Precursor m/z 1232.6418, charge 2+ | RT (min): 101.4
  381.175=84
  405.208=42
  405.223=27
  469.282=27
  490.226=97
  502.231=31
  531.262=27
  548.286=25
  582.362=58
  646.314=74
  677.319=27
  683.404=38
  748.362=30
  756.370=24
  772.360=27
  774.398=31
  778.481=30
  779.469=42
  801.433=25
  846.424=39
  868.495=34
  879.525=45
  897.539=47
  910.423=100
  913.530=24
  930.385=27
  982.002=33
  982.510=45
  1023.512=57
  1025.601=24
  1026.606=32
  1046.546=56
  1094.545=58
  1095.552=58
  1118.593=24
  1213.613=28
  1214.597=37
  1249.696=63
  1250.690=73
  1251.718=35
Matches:
1. VILNAATLTGAMDVALGSGATGVFTN (confidence 0.90)
PTMs: none
Elemental formula: C107H178N28O36S
Theoretical neutral mass: 2463.2679 Da
Mass error: +0.5 ppm
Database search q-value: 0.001
Protein: Cytosol aminopeptidase (LAP3, P28838)
Location: 385-410
Species: Homo sapiens
Fragment ions: y3 = 381.175, b6 = 582.362, b7 = 683.404, y8-H2O = 748.362, b8-H2O = 778.481, b8-NH3 = 779.469, b9-H2O = 879.525, b9 = 897.539, y10 = 910.423, y11 = 1023.512, b11 = 1025.601, y12 = 1094.545, y12 M+1 = 1095.552

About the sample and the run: The sample derives from Homo sapiens. Conditions of this sample: material: cerebral cortex; clinical group: chronic traumatic encephalopathy; extract: sarkosyl-insoluble fraction. The digest was prepared with trypsin. Acquisition instrument: timsTOF Pro.